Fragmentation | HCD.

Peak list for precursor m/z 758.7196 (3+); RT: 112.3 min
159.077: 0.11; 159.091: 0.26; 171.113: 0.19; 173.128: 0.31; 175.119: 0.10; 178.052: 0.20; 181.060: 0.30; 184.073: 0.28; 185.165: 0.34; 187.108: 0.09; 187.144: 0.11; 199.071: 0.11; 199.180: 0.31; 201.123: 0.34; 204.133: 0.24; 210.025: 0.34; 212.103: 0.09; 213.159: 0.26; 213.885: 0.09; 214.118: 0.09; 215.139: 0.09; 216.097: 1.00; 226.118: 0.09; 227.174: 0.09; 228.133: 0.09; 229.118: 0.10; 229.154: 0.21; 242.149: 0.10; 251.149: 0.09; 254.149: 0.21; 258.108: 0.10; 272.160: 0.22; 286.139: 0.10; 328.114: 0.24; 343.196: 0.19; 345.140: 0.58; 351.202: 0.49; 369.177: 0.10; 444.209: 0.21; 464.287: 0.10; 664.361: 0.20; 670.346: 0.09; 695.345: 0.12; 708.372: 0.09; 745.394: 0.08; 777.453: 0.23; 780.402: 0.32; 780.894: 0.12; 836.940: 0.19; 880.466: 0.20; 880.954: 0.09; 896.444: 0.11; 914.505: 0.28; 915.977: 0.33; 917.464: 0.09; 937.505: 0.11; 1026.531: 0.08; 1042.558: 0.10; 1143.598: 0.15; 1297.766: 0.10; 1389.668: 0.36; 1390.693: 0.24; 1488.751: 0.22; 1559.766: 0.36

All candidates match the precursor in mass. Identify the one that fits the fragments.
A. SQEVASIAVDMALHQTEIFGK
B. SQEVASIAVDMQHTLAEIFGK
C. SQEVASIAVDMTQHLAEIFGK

SQEVASIAVDMTQHLAEIFGK, option C. A count of matched b and y ions gives 15 for A, 17 for B and 19 for C.

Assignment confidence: 99%
Assigned peaks: [(159.077, "int. AS"), (171.113, "int. VA"), (173.128, "int. SI-CO"), (187.108, "y(2)-NH3"), (199.071, "b(2)-NH3"), (201.123, "int. SI"), (204.133, "y(2)"), (216.097, "b(2)"), (229.118, "int. EV"), (251.149, "int. HL"), (254.149, "int. ASI-H2O"), (258.108, "int. QE"), (272.160, "int. ASI"), (286.139, "int. AVD"), (328.114, "b(3)-NH3"), (343.196, "int. ASIA"), (345.140, "b(3)"), (351.202, "y(3)"), (444.209, "b(4)"), (464.287, "y(4)"), (664.361, "y(6)"), (695.345, "y(12)^2"), (777.453, "y(7)"), (780.402, "y(14)^2"), (836.940, "y(15)^2"), (880.466, "y(16)^2"), (914.505, "y(8)"), (915.977, "y(17)^2"), (1042.558, "y(9)"), (1143.598, "y(10)"), (1389.668, "y(12)"), (1488.751, "y(13)"), (1559.766, "y(14)")]